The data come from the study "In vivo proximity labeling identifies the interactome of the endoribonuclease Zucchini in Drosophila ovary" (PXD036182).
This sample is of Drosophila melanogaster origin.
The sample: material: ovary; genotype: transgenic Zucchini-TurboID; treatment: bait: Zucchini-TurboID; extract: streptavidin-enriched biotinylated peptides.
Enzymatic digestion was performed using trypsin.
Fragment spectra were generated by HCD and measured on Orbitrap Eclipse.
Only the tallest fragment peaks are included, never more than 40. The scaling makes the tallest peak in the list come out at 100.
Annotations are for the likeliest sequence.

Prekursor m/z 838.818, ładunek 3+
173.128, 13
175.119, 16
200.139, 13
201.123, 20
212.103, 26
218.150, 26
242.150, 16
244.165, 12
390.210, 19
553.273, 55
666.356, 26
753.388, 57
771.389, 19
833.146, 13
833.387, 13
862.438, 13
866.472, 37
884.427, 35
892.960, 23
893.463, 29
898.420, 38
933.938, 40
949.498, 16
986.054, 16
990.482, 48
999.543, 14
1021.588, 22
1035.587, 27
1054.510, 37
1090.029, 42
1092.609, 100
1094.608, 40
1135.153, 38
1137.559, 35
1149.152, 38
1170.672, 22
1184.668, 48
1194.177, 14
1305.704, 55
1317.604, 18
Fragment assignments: no ion series assigned
Potential peptides: none found